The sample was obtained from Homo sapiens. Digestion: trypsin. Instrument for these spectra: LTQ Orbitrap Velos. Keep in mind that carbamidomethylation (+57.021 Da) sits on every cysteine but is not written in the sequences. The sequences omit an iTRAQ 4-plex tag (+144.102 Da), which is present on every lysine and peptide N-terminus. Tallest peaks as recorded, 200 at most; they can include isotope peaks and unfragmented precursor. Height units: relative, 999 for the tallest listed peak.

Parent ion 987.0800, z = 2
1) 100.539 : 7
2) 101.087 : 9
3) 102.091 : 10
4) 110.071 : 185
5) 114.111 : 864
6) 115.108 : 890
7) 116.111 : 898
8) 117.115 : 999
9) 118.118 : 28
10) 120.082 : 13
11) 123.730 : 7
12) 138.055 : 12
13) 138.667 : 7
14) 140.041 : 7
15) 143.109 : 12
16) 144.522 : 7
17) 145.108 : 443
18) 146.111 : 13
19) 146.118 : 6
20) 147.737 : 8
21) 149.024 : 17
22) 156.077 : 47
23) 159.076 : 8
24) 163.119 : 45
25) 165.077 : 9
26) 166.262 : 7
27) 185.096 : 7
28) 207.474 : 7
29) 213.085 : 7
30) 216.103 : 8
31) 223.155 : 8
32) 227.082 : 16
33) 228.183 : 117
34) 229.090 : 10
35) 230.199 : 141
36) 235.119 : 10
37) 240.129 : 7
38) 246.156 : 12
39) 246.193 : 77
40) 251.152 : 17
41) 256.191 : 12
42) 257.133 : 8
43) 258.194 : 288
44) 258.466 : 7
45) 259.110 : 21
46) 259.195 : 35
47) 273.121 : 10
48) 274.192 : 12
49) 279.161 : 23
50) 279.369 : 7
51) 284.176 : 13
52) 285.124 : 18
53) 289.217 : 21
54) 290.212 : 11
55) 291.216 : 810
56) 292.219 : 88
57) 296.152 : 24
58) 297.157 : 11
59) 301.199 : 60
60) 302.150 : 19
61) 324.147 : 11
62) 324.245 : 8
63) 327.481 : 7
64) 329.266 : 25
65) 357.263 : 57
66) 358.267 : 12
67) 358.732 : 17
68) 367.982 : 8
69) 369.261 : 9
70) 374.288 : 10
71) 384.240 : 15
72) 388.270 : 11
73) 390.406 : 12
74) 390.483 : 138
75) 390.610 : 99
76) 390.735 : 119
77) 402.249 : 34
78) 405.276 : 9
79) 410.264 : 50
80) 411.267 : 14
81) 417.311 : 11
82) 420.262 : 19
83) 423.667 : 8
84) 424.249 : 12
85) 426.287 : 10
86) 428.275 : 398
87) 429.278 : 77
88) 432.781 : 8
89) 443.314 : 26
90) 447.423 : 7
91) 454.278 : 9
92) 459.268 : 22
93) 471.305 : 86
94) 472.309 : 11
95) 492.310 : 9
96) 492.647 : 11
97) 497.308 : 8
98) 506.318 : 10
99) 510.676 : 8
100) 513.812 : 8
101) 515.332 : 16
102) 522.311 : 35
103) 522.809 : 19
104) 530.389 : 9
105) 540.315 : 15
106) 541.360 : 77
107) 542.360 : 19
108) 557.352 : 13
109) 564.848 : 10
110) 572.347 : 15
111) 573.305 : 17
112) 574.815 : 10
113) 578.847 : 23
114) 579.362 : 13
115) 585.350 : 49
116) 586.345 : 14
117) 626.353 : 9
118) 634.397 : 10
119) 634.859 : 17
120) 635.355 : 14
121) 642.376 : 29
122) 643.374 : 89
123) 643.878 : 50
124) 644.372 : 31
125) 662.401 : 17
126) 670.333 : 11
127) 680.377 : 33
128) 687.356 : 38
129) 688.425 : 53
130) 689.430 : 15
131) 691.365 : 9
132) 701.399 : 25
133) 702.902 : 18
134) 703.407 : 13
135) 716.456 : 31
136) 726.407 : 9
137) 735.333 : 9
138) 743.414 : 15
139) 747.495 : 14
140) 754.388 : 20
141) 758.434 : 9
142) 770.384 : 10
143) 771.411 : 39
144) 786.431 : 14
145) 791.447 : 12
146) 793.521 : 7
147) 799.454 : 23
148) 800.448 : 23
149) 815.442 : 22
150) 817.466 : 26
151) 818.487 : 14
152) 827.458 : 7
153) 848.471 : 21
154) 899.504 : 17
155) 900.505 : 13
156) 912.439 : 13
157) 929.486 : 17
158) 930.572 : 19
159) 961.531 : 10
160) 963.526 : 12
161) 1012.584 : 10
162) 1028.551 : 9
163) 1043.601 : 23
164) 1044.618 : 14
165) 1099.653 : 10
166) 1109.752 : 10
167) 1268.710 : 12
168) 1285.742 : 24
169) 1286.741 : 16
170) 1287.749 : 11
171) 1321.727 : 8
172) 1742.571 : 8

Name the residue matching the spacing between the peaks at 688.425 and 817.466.
The distance between the peaks is 129.041, which fits the residue mass of glutamate (E), 129.043.

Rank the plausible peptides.
LVNNGEKLEFLHK
Match probability: 0.99

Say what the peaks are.
y1 = 291.216, y2 = 428.275, y3 = 541.360, y4 = 688.425, y5 = 817.466, b1 = 258.194, b2 = 357.263, b3 = 471.305, b4 = 585.350, b5 = 642.376, b6 = 771.411, b7 = 1043.601, b7²⁺ = 522.311, b8²⁺ = 578.847, b9 = 1285.742, b9²⁺ = 643.374, y1-NH3 = 274.192, y2-H2O = 410.264, y5-H2O = 799.454, y5-NH3 = 800.448, y10-NH3²⁺ = 743.414, b3-NH3 = 454.278, b6-NH3 = 754.388, b9-NH3 = 1268.710, b9-NH3²⁺ = 634.859, a1 = 230.199, a2 = 329.266, a3 = 443.314, a4 = 557.352, internal LH-CO = 223.155, internal LH = 251.152, internal EK-H2O = 384.240, internal EK = 402.249, internal GEK = 459.268, internal EKL = 515.332, internal EKLE = 644.372, internal KLEF = 662.401, immonium H = 110.071, immonium F = 120.082, intact tag = 145.108, tag reporter = 114.111, tag reporter = 115.108, tag reporter = 116.111, tag reporter = 117.115, tag reporter 13C = 118.118, intact tag 13C = 146.111, b1 13C = 259.195, y1 13C = 292.219, b2 13C = 358.267, y2-H2O 13C = 411.267, y2 13C = 429.278, b3 13C = 472.309, b7²⁺ 13C = 522.809, y3 13C = 542.360, b9-NH3²⁺ 13C = 635.355, b9²⁺ 13C = 643.878, y4 13C = 689.430, b9 13C = 1286.741, b9 13C2 = 1287.749